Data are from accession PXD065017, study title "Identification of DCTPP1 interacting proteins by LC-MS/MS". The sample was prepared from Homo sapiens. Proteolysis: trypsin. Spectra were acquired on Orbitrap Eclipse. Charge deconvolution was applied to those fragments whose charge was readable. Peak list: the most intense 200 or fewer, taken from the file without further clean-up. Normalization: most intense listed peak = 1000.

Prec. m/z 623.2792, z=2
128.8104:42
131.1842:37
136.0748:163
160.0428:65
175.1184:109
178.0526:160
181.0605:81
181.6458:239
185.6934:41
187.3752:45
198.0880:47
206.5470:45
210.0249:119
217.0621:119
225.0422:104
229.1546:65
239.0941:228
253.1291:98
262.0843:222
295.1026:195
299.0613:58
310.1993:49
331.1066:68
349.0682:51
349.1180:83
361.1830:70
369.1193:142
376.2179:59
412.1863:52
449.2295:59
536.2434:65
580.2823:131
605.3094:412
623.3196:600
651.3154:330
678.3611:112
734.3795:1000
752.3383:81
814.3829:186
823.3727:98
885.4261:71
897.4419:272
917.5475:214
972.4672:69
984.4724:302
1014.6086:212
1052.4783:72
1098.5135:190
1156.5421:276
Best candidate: M(ox)NSYPYLADR
Reliability: 99%
Also possible: none close
Modifications: oxidation on M1
Mass error: -4.6 ppm
Matched intensity: 34%
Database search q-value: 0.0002
Protein's organism: Homo sapiens
Stretches of unproven order: P5-L7, A8-D9
Matched peaks:
  175.1184 y1
  361.1830 y3
  734.3795 y6
  897.4419 y7
  449.2295 y7^2
  984.4724 y8
  1098.5135 y9
  262.0843 b2
  349.1180 b3
  198.0880 b2-CH4SO
  331.1066 b3-H2O
  136.0748 Imm-Y